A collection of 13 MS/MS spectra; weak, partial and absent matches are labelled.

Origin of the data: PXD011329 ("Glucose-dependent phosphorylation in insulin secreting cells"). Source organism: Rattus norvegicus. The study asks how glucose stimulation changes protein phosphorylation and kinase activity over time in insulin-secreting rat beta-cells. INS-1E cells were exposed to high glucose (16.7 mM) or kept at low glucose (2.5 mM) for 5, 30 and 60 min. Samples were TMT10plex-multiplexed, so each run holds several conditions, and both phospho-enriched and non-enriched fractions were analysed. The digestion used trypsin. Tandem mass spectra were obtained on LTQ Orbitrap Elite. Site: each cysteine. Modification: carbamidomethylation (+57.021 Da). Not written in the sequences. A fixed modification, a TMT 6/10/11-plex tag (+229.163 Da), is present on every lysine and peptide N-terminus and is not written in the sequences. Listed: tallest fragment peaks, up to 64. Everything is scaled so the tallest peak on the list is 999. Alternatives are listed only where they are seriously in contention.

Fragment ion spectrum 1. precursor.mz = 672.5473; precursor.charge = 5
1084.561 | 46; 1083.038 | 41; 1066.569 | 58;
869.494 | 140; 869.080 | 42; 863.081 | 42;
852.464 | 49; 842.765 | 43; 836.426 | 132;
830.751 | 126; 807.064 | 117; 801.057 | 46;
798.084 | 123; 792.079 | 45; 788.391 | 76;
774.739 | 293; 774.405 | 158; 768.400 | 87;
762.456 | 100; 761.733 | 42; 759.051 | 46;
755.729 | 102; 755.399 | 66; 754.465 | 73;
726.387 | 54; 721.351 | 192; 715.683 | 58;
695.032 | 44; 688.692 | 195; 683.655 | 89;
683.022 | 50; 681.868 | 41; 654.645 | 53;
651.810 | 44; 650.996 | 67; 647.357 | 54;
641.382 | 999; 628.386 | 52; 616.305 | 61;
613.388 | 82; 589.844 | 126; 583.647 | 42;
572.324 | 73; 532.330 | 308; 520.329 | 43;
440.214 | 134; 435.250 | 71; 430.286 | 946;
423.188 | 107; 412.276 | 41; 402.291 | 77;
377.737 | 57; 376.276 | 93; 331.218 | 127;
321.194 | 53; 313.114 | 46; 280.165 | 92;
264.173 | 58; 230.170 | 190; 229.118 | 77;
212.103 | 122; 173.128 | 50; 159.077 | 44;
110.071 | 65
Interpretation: TVPNIDAGS(ph)IISDTERSDDGKESGK (confidence 45%); TVPNIDAGSIISDTERS(ph)DDGKESGK (confidence 30%); TVPNIDAGSIIS(ph)DTERSDDGKESGK (confidence 15%); TVPNIDAGSIISDT(ph)ERSDDGKESGK (confidence 5%)
Assignments (best match): b4 (641.382), b2 (430.286), y6^2+ (532.330), whole tag (230.170), b6 (869.494), PNID internal (440.214), b1 (331.218), y19^3+ (830.751), y7^2+ (589.844), PN internal (212.103), y18^3+ (807.064), y1 (376.276), a4 (613.388), ID internal (229.118), a2 (402.291), b5 (754.465), b9-H3PO4 (1066.569), y8^2+ (647.357), b6-NH3 (852.464), y3 (520.329), y20^3+ (869.080), b2-H2O (412.276), y9-H2O^2+ (681.868)

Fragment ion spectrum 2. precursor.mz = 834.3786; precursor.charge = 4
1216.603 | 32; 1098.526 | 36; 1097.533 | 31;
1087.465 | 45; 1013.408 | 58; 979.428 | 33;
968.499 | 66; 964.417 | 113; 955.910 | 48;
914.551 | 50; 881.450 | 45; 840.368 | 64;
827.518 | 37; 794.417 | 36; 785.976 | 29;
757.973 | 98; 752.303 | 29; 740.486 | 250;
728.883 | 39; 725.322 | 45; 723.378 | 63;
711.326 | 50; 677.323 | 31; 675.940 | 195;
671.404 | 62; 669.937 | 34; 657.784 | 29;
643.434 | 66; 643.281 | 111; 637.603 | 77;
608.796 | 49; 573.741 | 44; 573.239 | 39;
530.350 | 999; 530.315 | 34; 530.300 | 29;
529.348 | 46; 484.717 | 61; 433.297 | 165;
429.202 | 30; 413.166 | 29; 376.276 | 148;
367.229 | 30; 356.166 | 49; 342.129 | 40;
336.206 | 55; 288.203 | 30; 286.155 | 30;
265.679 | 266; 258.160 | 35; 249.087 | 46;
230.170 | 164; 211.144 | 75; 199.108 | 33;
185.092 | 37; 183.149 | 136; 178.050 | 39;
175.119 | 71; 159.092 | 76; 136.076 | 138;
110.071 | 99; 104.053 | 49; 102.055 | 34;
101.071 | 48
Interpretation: GRLDS(ph)TEMDHSENEDYTMSSPLPGK (confidence 55%); GRLDST(ph)EMDHSENEDYTMSSPLPGK (confidence 40%)
Assignments (best match): y3 (530.350), y3^2+ (265.679), y5 (740.486), b15^3+ (675.940), y2 (433.297), whole tag (230.170), y1 (376.276), Imm-Y (136.076), PL-CO internal (183.149), b15-H3PO4^2+ (964.417), Imm-H (110.071), b14^3+ (637.603), PL internal (211.144), y4 (643.434), b4 (671.404), b15^2+ (1013.408), b4^2+ (336.206), y7 (914.551), Imm-M (104.053), b9-H3PO4^2+ (608.796), y6 (827.518), SP internal (185.092), Imm-E (102.055), b10-H3PO4^2+ (677.323), b9^2+ (657.784)

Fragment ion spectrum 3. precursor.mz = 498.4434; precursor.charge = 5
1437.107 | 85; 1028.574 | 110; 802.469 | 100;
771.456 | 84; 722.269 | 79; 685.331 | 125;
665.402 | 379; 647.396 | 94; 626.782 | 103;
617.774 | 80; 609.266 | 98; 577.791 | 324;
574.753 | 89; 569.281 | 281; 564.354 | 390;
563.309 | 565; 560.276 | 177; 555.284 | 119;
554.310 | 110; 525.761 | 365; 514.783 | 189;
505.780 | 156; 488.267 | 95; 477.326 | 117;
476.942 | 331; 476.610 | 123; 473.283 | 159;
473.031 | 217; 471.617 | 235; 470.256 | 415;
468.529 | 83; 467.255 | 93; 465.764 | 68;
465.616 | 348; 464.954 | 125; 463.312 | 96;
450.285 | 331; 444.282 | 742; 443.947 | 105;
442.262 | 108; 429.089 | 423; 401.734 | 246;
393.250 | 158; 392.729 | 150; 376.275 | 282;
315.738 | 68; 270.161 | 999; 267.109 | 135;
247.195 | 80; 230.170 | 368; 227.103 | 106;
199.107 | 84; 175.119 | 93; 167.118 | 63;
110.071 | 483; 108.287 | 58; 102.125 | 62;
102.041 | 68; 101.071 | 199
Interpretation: GGGS(ph)PPRDDSQPPEHTSTK (confidence 98%)
Order not shown by the fragments: G1-D9, S10-Q11, P13-E14
Assignments: y8^2+ (563.309), Imm-H (110.071), b4-H3PO4 (470.256), y3 (564.354), y4 (665.402), whole tag (230.170), b9-H3PO4^2+ (525.761), y1 (376.275), b10-H3PO4^2+ (569.281), y5^2+ (401.734), Imm-Q (101.071), y7^2+ (514.783), y7-H2O^2+ (505.780), y5-H2O^2+ (392.729), y2 (477.326), y8-H2O^2+ (554.310), y7 (1028.574), y5 (802.469), b10-H2O^2+ (609.266), y4-H2O (647.396), b9^2+ (574.753)

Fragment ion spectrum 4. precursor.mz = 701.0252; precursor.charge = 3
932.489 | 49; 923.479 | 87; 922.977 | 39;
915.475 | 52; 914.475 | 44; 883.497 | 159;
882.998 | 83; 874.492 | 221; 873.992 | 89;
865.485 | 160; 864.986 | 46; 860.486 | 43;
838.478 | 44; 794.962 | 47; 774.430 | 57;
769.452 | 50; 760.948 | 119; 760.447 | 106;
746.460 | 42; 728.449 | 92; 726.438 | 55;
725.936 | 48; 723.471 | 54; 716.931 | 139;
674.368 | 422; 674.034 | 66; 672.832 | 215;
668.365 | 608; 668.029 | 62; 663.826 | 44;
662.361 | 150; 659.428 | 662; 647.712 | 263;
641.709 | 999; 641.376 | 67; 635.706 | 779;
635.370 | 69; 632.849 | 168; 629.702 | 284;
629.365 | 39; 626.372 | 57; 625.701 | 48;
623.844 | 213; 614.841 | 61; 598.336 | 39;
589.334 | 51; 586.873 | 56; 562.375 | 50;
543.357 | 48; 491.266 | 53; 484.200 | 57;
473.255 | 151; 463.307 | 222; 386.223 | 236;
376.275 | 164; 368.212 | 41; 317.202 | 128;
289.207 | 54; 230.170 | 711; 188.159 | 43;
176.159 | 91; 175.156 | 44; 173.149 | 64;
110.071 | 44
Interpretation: SS(ph)SPYSKS(ph)PVSK (confidence 85%); SSS(ph)PYSKS(ph)PVSK (confidence 5%)
Order not shown by the fragments: S3-S8
Assignments (best match): whole tag (230.170), y4 (659.428), p-H3PO4^3+ (668.365), b2-H3PO4 (386.223), y2 (463.307), b8-H3PO4^2+ (672.832), y1 (376.275), b3-H3PO4 (473.255), y9-H3PO4^2+ (716.931), b1 (317.202), y10-H3PO4^2+ isotope (760.948), y10-H3PO4^2+ (760.447), y5-H3PO4 (728.449), b2 (484.200), y7-H3PO4^2+ (586.873), a1 (289.207), b7-H3PO4^2+ (589.334), y3 (562.375), y6-H3PO4^2+ (543.357)

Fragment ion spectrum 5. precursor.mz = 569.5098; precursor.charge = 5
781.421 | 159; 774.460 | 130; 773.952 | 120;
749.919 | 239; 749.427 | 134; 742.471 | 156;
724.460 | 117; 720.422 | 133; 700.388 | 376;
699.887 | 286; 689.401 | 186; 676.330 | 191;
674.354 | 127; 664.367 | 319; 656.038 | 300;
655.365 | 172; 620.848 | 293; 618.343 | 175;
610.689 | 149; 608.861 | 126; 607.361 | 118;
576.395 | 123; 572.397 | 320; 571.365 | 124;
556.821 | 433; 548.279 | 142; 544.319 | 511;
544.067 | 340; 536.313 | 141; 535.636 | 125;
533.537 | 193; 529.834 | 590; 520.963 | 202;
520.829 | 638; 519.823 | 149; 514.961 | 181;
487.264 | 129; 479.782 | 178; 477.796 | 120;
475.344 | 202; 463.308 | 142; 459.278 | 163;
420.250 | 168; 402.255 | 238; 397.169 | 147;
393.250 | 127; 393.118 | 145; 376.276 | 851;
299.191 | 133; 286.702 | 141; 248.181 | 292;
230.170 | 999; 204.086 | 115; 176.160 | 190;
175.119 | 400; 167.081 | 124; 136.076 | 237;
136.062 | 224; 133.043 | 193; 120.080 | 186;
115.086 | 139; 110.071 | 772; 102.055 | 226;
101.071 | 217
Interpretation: EKSPPDQSAVPNT(ph)PPSTPVK (confidence 50%); EKSPPDQSAVPNTPPST(ph)PVK (confidence 30%); EKSPPDQSAVPNTPPS(ph)TPVK (confidence 20%)
Assignments (best match): whole tag (230.170), y1 (376.276), b6^2+ (556.821), b9^2+ isotope (700.388), y3 (572.397), b8^2+ (664.367), b7^2+ (620.848), b9^2+ (699.887), b3^2+ (402.255), Imm-E (102.055), Imm-Q (101.071), y2 (475.344), b8-H2O^2+ (655.365), y5-H2O (742.471), SPPD internal (397.169), PNT(ph) internal (393.118), y3^2+ (286.702), b3-H2O^2+ (393.250), y7^2+ (477.796)

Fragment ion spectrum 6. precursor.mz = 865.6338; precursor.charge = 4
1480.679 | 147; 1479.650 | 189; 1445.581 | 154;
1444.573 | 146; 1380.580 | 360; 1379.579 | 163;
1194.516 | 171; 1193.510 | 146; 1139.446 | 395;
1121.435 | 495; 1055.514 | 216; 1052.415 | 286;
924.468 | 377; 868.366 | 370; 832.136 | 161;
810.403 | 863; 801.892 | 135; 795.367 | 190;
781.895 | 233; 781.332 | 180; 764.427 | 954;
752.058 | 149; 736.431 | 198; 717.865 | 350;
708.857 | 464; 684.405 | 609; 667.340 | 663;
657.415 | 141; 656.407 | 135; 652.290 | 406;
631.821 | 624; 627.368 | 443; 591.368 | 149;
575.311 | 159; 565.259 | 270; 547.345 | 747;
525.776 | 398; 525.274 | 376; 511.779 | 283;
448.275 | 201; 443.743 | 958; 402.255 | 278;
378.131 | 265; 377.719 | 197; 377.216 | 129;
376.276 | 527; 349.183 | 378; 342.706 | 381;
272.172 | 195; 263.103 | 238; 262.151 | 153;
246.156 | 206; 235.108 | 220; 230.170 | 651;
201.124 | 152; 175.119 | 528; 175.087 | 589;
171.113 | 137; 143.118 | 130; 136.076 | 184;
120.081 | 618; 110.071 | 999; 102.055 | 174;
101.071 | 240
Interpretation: TAPGAHPTQGDATQGLDFDLSS(ph)DSESSESSR (confidence 90%); TAPGAHPTQGDATQGLDFDLS(ph)SDSESSESSR (confidence 5%)
Order not shown by the fragments: T1-A2, P3-A5, P7-D11, L16-D19, L20-D23, S27-E28
Assignments (best match): Imm-H (110.071), b6 (764.427), b15^2+ (810.403), b12^2+ (667.340), whole tag (230.170), b11^2+ (631.821), Imm-F (120.081), y1 (175.119), b13-H2O^2+ (708.857), b5 (627.368), y6 (652.290), y11-H3PO4 (1139.446), y3 (349.183), y8 (868.366), b13^2+ (717.865), y10-H3PO4 (1052.415), b2 (402.255), y5 (565.259), DFD internal (378.131), Imm-Q (101.071), DF internal (263.103), b14^2+ (781.895), DF-CO internal (235.108), b19^2+ (1055.514), a6 (736.431), y7 (781.332), Imm-E (102.055), y2 (262.151), LS internal (201.124), GL internal (171.113), b15-NH3^2+ (801.892), GL-CO internal (143.118)

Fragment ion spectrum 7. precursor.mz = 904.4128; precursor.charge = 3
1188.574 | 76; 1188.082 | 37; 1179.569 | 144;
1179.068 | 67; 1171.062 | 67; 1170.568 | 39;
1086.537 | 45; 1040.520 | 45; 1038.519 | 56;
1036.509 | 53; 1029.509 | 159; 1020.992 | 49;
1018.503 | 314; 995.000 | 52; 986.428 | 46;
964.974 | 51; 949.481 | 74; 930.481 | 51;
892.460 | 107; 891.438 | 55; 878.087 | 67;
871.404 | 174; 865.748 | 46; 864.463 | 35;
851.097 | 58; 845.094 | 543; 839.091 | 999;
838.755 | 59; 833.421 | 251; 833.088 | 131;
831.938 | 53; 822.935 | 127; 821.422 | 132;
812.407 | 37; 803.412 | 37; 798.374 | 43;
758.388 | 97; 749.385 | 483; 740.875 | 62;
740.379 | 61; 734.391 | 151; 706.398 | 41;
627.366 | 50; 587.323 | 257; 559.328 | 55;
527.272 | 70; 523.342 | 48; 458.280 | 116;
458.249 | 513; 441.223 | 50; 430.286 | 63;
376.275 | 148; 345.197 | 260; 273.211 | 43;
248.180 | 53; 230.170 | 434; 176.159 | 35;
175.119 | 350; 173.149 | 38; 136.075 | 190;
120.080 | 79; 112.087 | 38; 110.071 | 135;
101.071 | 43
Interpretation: DLEFSAGS(ph)PGKDTNES(ph)PWR (confidence 99%)
Order not shown by the fragments: P9-S16, P17-W18
Assignments: y3 (458.249), y11-H3PO4^2+ (749.385), whole tag (230.170), y1 (175.119), b8-H3PO4 (1018.503), b1 (345.197), b3 (587.323), y7-H3PO4 (871.404), b4 (734.391), b5 (821.422), b12-H3PO4^2+ (822.935), b2 (458.280), b6 (892.460), Imm-F (120.080), b7 (949.481), y4-H3PO4 (527.272), a2 (430.286), a3 (559.328), b15-H3PO4^2+ (995.000), b14-H3PO4^2+ (930.481), PGKD internal (627.366), y3-NH3 (441.223), y8-H3PO4 (986.428), y11^2+ (798.374), a4 (706.398), Imm-R-NH3 (112.087), b5-H2O (803.412), a6 (864.463)

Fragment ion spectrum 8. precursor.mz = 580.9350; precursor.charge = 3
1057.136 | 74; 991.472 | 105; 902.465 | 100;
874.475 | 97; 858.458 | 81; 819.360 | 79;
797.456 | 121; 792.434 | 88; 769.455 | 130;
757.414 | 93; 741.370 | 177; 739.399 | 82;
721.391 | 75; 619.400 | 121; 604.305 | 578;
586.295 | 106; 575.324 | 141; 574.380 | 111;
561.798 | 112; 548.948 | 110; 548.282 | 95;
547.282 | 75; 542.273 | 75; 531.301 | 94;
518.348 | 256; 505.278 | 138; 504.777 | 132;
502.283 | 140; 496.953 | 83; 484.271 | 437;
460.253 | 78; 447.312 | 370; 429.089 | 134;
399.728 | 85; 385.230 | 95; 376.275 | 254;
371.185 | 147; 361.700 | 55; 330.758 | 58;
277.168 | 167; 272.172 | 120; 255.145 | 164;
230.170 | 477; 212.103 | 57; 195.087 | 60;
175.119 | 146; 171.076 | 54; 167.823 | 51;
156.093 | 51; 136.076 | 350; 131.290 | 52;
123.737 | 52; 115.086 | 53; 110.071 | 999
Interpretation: AGGS(ph)PASYHGSTSPR (confidence 75%); AGGSPAS(ph)YHGSTSPR (confidence 20%)
Assignments (best match): Imm-H (110.071), y6 (604.305), whole tag (230.170), b4-H3PO4 (484.271), Imm-Y (136.076), y7 (741.370), y2-NH3 (255.145), y7^2+ (371.185), y1 (175.119), y2 (272.172), y6-H2O (586.295), b8-H3PO4 (902.465), p-H3PO4^3+ (548.282), b7-H3PO4 (739.399), b7-H2O (819.360), y4 (460.253), y5 (547.282), HG internal (195.087)

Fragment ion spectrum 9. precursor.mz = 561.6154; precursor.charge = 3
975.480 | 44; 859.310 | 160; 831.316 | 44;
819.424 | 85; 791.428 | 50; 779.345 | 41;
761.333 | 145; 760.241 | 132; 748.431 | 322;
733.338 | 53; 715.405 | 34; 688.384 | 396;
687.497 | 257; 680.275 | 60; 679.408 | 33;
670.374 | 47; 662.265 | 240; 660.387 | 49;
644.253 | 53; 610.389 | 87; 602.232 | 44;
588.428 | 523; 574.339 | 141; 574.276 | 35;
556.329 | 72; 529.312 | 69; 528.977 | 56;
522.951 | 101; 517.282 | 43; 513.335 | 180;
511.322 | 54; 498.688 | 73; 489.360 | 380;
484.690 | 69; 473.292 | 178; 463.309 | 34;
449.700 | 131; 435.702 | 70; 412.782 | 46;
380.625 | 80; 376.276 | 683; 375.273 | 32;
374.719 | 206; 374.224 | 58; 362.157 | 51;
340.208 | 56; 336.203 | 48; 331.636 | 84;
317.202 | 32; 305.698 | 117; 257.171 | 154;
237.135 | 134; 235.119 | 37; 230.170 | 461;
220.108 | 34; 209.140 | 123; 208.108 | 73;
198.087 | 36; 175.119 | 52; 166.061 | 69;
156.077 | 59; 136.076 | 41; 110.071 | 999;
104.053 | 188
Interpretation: SGVTNMSS(ph)PHK (confidence 98%)
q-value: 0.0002
Order not shown by the fragments: S7-S8
Assignments: Imm-H (110.071), y1 (376.276), whole tag (230.170), b5 (688.384), Imm-M (104.053), y2 (513.335), b3 (473.292), y2^2+ (257.171), b4 (574.339), y3^2+ (305.698), y3 (610.389), b6 (819.424), b4-H2O (556.329), b2 (374.224), y4-H3PO4^2+ (340.208), a6 (791.428), a5 (660.387), b5-H2O (670.374), b8-H3PO4 (975.480), PH internal (235.119), y4-H3PO4 (679.408), b1 (317.202)

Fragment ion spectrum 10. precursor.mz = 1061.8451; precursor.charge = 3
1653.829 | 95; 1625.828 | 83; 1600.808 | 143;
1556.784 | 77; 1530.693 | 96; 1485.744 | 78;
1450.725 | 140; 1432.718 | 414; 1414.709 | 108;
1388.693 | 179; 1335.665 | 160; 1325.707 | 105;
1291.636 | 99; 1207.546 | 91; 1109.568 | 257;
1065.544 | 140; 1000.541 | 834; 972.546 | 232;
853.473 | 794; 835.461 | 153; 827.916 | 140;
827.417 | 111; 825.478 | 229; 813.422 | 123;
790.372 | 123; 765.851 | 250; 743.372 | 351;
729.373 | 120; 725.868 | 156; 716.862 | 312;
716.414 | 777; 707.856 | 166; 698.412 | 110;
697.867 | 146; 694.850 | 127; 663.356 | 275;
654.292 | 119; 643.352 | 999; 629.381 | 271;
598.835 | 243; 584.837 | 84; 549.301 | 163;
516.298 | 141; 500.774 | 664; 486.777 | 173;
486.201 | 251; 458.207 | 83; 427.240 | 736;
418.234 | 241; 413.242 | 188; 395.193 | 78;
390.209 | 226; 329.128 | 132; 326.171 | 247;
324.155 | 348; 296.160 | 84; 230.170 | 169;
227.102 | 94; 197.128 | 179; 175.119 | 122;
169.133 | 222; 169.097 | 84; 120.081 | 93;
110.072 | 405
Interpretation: ANTLSHFPVECPAPPEPAQTS(ph)PGVSQR (confidence 90%); ANTLSHFPVECPAPPEPAQT(ph)SPGVSQR (confidence 5%)
Order not shown by the fragments: A1-T3, P12-A13, P14-E16, P17-S21, P22-V24, S25-Q26
Assignments (best match): y6 (643.352), b7 (1000.541), b6 (853.473), b5 (716.414), b6^2+ (427.240), b7^2+ (500.774), y14-H3PO4 (1432.718), Imm-H (110.072), b11^2+ (743.372), PPE internal (324.155), y14-H3PO4^2+ (716.862), b10^2+ (663.356), b4 (629.381), y11-H3PO4 (1109.568), PVEC internal (486.201), y14^2+ (765.851), PVE internal (326.171), b9^2+ (598.835), b6-H2O^2+ (418.234), a7 (972.546), a6 (825.478), y3 (390.209), PV-CO internal (169.133), PV internal (197.128), whole tag (230.170), b8^2+ (549.301), y13-H3PO4 (1335.665), b6-H2O (835.461), y16-H3PO4 (1600.808), b3 (516.298), b13^2+ isotope (827.916), CPA internal (329.128), y8-H3PO4 (813.422), y1 (175.119), PVECPA internal (654.292), b13^2+ (827.417), b10 (1325.707), y14 (1530.693), b13 (1653.829), PE internal (227.102), Imm-F (120.081), y11 (1207.546), PA internal (169.097), a13 (1625.828), b11 (1485.744), APPE internal (395.193)

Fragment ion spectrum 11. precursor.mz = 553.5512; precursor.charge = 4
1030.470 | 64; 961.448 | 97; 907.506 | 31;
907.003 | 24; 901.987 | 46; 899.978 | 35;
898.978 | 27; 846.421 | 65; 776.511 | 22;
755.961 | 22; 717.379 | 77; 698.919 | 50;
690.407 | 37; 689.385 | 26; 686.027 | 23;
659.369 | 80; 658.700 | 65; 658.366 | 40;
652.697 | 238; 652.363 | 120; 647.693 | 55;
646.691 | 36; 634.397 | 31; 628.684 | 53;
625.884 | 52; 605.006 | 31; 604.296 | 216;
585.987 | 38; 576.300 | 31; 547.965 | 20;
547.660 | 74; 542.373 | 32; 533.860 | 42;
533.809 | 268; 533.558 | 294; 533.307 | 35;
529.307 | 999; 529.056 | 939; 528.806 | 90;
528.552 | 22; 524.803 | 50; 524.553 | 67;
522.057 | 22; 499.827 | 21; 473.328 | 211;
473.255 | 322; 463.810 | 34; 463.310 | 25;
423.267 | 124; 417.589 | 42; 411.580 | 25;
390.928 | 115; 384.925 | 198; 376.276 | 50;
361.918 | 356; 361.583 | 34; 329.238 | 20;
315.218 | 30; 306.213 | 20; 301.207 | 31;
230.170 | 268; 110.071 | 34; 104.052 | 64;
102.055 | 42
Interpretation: AGDMLEDS(ph)PKRPK (confidence 99%)
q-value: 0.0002
Order not shown by the fragments: G2-D3, P9-K10
Assignments: p-H3PO4^4+ isotope (529.307), p-H3PO4^4+ (529.056), y5^3+ (361.918), b3 (473.255), whole tag (230.170), b4 (604.296), y2 (473.328), b7 (961.448), b5 (717.379), b6 (846.421), Imm-M (104.052), b8-H3PO4 (1030.470), y1 (376.276), y8-H3PO4^2+ (698.919), Imm-E (102.055), y5-NH3^2+ (533.860), y5^2+ (542.373), a4 (576.300), y12-H3PO4^2+ isotope (907.506), y7-H3PO4^2+ (634.397), b1 (301.207), y3^2+ (315.218), a5 (689.385), y12-H3PO4^2+ (907.003)

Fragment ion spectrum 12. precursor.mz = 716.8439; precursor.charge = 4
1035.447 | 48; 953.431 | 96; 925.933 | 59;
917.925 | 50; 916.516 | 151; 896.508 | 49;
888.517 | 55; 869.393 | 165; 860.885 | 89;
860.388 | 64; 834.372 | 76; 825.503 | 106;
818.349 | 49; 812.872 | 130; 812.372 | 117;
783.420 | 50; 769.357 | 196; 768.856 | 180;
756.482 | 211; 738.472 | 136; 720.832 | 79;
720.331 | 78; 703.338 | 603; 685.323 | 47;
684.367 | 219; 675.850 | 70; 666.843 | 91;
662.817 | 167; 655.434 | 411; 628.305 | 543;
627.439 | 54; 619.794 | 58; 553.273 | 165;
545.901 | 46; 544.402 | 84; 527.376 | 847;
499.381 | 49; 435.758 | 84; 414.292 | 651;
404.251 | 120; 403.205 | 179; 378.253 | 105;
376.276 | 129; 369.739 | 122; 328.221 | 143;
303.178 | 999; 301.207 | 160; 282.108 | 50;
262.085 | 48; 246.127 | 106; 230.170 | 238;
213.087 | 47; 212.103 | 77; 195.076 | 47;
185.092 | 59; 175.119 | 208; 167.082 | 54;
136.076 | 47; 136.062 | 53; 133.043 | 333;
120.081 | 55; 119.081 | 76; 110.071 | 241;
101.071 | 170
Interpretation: ALIQTCLNSPDS(ph)PPRSDPSTDQR (confidence 98%)
Order not shown by the fragments: L7-S12, P13-D17, P18-D21
Assignments: y2 (303.178), b3 (527.376), b2 (414.292), y6 (703.338), y11^2+ (628.305), b4 (655.434), Imm-C(cam) (133.043), whole tag (230.170), b5 (756.482), y1 (175.119), y14-H3PO4^2+ isotope (769.357), y14-H3PO4^2+ (768.856), Imm-Q (101.071), y12-H3PO4^2+ (662.817), PPRSD internal (553.273), y16-H3PO4^2+ (869.393), b1 (301.207), b6 (916.516), b5-H2O (738.472), y15-H3PO4^2+ isotope (812.872), y15-H3PO4^2+ (812.372), y13-H3PO4^2+ isotope (720.832), y13-H3PO4^2+ (720.331), y17-H3PO4^2+ (925.933), SP internal (185.092), y11-NH3^2+ (619.794), a6 (888.517), a4 (627.439), SP-H2O internal (167.082), a3 (499.381), TC internal (262.085), PD internal (213.087), y6-H2O (685.323)

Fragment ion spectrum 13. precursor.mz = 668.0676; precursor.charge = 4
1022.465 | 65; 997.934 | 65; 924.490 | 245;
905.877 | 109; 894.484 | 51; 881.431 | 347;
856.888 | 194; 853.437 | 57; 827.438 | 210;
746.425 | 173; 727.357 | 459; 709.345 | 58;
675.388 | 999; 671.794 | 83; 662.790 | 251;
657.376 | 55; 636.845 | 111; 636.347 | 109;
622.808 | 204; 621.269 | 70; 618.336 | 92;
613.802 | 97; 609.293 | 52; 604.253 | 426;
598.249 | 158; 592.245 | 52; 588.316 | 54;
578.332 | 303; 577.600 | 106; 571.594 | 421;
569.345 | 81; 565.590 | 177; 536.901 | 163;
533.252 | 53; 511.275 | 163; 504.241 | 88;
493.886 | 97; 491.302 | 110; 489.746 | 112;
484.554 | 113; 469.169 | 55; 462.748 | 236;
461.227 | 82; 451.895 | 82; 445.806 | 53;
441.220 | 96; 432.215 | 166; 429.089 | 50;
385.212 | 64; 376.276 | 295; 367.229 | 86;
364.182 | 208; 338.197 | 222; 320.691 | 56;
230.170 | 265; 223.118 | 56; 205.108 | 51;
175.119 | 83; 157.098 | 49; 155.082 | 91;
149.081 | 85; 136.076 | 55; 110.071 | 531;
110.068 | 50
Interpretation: QRGS(ph)ETGSETHESDLAPSDK (confidence 95%)
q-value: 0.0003
Order not shown by the fragments: Q1-E9, S13-D14
Assignments: y4 (675.388), Imm-H (110.071), b14^3+ (604.253), y3 (578.332), y1 (376.276), whole tag (230.170), b10-H2O^2+ (662.790), y4^2+ (338.197), b10-H3PO4^2+ (622.808), b14-H3PO4^2+ (856.888), y5 (746.425), b12^3+ (536.901), y2 (491.302), b14^2+ (905.877), b11^3+ (493.886), b10^2+ (671.794), b9^2+ (621.269), b16^2+ (997.934), b5-H3PO4^2+ (385.212), b4-H3PO4^2+ (320.691), HESD internal (469.169), y4-H2O (657.376)